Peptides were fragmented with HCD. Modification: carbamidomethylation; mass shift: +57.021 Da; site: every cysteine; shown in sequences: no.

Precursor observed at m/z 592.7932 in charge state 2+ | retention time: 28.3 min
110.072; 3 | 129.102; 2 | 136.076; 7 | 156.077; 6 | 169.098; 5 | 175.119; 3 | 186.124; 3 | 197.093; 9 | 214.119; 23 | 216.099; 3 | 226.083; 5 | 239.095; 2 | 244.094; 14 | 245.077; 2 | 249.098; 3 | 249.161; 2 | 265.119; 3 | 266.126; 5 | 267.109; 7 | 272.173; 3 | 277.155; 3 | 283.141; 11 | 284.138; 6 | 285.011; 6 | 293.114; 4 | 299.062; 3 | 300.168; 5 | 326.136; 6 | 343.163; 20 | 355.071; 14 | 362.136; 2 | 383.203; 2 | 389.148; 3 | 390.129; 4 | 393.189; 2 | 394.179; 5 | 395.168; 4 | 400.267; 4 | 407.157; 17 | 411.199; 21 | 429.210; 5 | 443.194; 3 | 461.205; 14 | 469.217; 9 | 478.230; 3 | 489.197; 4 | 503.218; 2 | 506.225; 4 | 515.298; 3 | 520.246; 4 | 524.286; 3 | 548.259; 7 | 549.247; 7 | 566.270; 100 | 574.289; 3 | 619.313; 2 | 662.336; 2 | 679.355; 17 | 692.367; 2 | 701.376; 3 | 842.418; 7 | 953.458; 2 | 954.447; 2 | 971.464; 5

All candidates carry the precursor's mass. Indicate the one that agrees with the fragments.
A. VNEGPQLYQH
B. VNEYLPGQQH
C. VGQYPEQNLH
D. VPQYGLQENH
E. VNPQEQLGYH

B, which is VNEYLPGQQH.

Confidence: 99%
Peak labels: 156.077 -> y1, 284.138 -> y2, 469.217 -> y4, 566.270 -> y5, 679.355 -> y6, 842.418 -> y7, 971.464 -> y8, 214.119 -> b2, 343.163 -> b3, 506.225 -> b4, 619.313 -> b5, 266.126 -> y2-H2O, 267.109 -> y2-NH3, 395.168 -> y3-NH3, 549.247 -> y5-NH3, 953.458 -> y8-H2O, 197.093 -> b2-NH3, 326.136 -> b3-NH3, 489.197 -> b4-NH3, 186.124 -> a2, 478.230 -> a4, 216.099 -> internal NE-CO, 226.083 -> internal NE-H2O, 244.094 -> internal NE, 249.161 -> internal YL-CO, 265.119 -> internal EY-CO, 277.155 -> internal YL, 283.141 -> internal PGQ, 293.114 -> internal EY, 389.148 -> internal NEY-H2O, 407.157 -> internal NEY, 411.199 -> internal PGQQ, 520.246 -> internal NEYL, 110.072 -> imm(H), 136.076 -> imm(Y)